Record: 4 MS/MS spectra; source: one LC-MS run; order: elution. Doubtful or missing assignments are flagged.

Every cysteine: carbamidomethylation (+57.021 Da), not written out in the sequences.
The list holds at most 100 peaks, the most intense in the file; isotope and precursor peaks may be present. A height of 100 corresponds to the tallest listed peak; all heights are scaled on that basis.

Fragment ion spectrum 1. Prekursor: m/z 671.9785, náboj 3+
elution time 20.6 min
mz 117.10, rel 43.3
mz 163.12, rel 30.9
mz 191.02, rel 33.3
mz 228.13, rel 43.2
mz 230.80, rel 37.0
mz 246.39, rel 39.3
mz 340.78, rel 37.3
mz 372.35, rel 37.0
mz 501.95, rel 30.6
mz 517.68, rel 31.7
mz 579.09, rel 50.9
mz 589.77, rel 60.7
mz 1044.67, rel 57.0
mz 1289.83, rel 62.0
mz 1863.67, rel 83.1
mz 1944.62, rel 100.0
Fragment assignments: y10^2+ = 589.77; b2 +VQ = 228.13
Plausible peptides: {"VQVEGHAN[Deamidated]NTSGTEREER": "35%"}

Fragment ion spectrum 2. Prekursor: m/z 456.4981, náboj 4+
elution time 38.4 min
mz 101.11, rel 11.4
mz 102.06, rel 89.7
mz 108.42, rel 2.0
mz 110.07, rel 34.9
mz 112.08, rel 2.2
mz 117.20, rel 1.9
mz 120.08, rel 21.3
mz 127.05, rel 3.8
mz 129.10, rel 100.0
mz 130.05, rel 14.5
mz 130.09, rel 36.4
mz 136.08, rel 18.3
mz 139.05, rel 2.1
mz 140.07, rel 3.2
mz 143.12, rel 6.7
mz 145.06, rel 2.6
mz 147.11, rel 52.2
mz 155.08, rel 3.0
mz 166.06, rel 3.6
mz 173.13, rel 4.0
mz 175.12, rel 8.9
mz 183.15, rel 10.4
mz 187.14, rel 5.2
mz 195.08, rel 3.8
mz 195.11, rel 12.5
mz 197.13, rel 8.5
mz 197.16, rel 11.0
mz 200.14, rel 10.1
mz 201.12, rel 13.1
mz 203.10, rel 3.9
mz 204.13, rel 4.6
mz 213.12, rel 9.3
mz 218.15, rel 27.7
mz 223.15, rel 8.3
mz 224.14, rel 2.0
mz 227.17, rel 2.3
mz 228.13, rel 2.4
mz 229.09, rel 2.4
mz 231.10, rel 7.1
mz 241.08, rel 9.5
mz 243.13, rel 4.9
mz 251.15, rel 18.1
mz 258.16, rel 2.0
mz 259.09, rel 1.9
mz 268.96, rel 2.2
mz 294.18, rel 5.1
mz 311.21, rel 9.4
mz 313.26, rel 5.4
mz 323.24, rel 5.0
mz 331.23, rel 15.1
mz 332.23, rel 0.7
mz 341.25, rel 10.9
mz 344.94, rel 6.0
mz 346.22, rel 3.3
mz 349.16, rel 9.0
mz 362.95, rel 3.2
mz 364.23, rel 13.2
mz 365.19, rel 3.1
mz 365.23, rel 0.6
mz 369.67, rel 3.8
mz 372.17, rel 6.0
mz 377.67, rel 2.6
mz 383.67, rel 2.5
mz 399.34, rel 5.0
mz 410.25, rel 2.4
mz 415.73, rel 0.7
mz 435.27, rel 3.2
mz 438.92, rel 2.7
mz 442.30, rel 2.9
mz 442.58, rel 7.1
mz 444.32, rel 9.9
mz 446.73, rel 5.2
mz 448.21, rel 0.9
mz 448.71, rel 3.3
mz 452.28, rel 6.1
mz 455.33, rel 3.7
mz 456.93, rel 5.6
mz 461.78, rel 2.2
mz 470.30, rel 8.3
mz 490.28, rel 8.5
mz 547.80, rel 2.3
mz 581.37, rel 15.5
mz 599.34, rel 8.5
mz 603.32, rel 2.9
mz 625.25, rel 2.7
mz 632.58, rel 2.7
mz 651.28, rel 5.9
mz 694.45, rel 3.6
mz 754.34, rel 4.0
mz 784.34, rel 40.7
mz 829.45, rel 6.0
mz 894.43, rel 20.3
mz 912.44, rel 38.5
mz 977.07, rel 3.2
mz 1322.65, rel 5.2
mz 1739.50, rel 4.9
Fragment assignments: y1 +K = 147.11; y2 +A = 218.15; y3 +I = 331.23; y4 +I = 444.32; y5 +H = 581.37; y6 +I = 694.45; y8^2+ +NN = 461.78; y9^2+ +G = 490.28; y10^2+ +N[Deamidated] = 547.80; b3 +KVL = 341.25; b4 +E = 470.30; b5 +E = 599.34; y1-18 = 129.10; y1-17 = 130.09; y2-18 = 200.14; y2-17 = 201.12; y11-18^2+ = 603.32; b3-18 = 323.24; b4-18 = 452.28; a1 = 101.11; a3 = 313.26; a4 = 442.30; internal IHI = 364.23; internal NIH = 365.19; internal LEE = 372.17; immonium E = 102.06; immonium H = 110.07; y3 iso1 = 332.23; internal IHI iso1 = 365.23
Plausible peptides: {"KVLEEEN[Deamidated]GNNIHIIAK with an M+1 precursor": "90%"}

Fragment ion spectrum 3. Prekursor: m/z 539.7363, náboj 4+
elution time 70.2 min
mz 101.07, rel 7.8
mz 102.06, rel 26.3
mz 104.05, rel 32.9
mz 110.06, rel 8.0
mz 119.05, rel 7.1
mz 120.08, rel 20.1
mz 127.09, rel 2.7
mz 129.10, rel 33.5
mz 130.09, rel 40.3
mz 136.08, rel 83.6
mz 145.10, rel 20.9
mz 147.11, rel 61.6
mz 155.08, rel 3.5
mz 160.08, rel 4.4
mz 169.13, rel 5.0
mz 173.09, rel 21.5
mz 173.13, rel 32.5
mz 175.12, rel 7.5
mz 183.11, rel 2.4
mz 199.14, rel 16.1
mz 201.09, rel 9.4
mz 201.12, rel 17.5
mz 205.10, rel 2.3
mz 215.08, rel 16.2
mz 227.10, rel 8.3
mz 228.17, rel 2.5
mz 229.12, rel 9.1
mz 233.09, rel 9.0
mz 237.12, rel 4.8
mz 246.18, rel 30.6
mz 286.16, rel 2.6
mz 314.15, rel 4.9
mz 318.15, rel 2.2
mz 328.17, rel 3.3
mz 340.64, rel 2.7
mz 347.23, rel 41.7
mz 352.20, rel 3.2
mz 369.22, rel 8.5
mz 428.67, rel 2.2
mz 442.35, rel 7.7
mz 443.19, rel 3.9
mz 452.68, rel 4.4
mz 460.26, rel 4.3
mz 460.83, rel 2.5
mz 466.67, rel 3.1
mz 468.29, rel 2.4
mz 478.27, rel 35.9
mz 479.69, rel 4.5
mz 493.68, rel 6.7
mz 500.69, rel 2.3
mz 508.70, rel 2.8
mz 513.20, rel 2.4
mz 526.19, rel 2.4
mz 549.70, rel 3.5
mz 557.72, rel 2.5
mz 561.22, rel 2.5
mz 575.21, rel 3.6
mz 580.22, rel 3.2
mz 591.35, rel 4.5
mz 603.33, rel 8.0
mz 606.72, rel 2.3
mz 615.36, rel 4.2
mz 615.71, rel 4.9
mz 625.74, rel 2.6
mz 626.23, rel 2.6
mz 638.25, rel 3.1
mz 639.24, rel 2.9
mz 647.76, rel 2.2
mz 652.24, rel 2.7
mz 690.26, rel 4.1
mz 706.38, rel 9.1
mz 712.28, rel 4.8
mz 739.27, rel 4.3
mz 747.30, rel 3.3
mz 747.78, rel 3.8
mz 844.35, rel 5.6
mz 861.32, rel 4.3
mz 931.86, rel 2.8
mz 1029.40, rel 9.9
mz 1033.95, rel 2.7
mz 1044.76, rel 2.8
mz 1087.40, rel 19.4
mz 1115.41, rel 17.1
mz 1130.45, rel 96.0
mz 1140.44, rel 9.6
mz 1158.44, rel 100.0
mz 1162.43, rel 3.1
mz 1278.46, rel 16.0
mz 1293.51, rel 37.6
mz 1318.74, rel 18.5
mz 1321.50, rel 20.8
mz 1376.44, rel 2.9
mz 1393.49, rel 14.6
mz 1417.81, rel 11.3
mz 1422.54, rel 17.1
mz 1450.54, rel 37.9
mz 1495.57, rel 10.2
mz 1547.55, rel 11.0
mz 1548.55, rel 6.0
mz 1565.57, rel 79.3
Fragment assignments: y1 +K = 147.11; y2 +V = 246.18; y3 +T = 347.23; y4 +M = 478.27; y5 +L = 591.35; y6 +D = 706.38; b2 +AT = 173.09; b9 = 1029.40; b10 +E = 1158.44; b11 +Y = 1321.50; b12 +E = 1450.54; b13 +D = 1565.57; y1-18 = 129.10; y1-17 = 130.09; y2-18 = 228.17; y4-18 = 460.26; y17-18^2+ = 1033.95; b2-18 = 155.08; b3-18 = 318.15; b10-18 = 1140.44; b13-18 = 1547.55; a2 = 145.10; a10 = 1130.45; a11 = 1293.51; a12 = 1422.54; internal TV-28 = 173.13; internal TV-18 = 183.11; internal TV = 201.12; internal MT-28 = 205.10; internal MT-18 = 215.08; internal PE = 227.10; internal DL = 229.12; internal MT = 233.09; immonium Q = 101.07; immonium E = 102.06; immonium M = 104.05; immonium Y = 136.08; b13-18 iso1 = 1548.55
Plausible peptides: {"ATYDLAQMPEYEDLMTVK and a calcium ion in place of two protons (+37.947 Da), position not fixed by the fragments": "90%"}

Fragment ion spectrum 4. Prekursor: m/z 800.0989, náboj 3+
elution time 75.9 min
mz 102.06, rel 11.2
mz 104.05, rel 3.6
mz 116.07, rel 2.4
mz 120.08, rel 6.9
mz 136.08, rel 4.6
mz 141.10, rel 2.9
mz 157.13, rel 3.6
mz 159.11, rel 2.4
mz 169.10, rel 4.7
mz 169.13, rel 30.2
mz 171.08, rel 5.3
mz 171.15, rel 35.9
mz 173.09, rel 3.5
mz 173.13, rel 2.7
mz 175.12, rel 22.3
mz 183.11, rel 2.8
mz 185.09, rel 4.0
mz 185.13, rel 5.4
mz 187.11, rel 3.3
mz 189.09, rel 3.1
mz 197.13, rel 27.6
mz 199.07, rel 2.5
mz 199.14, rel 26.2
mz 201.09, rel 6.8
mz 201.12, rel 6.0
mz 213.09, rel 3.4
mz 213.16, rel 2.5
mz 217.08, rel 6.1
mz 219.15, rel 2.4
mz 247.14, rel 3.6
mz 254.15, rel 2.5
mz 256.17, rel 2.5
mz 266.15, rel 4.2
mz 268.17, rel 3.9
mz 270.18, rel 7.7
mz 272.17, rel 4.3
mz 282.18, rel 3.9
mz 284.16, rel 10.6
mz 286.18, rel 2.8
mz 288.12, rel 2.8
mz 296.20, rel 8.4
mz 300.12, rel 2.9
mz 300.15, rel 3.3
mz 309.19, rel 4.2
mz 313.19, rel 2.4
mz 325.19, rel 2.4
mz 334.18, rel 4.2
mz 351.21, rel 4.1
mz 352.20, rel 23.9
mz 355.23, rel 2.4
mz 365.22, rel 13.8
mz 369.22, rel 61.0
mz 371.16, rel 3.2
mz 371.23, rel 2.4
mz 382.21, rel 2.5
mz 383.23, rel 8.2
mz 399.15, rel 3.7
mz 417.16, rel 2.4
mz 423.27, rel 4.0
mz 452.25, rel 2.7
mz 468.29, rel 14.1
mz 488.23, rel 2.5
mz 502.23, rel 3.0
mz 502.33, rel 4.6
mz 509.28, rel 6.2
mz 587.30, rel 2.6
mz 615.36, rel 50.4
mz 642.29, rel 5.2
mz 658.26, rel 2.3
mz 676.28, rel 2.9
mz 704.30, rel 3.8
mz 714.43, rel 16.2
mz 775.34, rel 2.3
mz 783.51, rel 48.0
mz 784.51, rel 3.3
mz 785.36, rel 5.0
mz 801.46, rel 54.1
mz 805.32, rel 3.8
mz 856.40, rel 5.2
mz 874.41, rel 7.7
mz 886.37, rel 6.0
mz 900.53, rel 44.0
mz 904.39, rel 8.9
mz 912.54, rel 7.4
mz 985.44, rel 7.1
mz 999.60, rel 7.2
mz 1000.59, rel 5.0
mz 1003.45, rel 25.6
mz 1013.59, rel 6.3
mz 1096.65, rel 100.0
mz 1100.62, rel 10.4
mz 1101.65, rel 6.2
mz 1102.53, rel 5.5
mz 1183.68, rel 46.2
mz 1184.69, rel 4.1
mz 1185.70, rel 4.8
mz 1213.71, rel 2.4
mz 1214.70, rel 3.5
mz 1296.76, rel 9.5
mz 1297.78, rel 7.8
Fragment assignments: y1 +R = 175.12; y4 +LTL = 502.33; y7 +PAI = 783.51; y8 +E = 912.54; y9 +T = 1013.59; y10 +S = 1100.62; y11 +I = 1213.71; b2 +LA = 185.13; b4-18 = 325.19; a2 = 157.13; immonium E = 102.06; immonium M = 104.05; y7 iso1 = 784.51
Plausible peptides: {"LAGTVTPLGN[Deamidated]MEISTEPAILTLR": "60%"}

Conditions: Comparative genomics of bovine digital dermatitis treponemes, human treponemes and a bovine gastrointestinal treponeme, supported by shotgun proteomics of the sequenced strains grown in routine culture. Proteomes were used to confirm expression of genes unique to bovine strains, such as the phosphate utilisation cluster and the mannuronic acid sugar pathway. Sample conditions: material: cell pellet. Protease for the digest: trypsin. Acquired on Q Exactive.